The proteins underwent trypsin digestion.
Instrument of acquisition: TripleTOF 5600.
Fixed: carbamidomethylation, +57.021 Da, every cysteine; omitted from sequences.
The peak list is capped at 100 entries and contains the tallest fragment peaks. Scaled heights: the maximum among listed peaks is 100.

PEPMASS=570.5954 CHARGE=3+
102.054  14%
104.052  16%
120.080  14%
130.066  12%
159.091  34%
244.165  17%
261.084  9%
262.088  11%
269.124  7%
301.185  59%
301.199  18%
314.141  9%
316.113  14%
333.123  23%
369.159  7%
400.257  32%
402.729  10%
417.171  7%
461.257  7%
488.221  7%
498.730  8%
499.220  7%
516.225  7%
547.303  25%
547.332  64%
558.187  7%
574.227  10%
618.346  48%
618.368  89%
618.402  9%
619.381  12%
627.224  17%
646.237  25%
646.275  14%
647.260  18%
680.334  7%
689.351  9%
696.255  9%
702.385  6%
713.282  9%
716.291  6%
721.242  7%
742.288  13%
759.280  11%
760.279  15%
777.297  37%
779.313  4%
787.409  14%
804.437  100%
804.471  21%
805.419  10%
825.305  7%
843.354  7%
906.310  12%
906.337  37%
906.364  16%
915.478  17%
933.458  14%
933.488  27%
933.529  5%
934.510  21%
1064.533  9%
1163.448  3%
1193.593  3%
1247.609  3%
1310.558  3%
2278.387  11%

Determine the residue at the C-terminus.
Lysine (K)

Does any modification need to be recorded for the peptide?
Yes; oxidation on M3.

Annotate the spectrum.
Imm-E 102.05; Imm-M 104.05; Imm-F 120.08; Imm-W 159.09; y2 244.17; y3 301.19; y4 400.26; y7²⁺ 402.73; y5 547.33; y6 618.37; b6 646.24; b7-H2O 759.28; b7-NH3 760.28; b7 777.30; y7-NH3 787.41; y7 804.44; b8 906.34; y8-H2O 915.48; y8 933.49; y9 1064.53; b10 1163.45

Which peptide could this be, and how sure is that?
ASM[Oxidation]PNEMEWAFVGPK
ID confidence: fairly high, 90%
Close rivals: ASMPNEM[Oxidation]EWAFVGPK (very low, 5%)
Same sequence; the site is what is uncertain.

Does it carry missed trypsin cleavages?
None.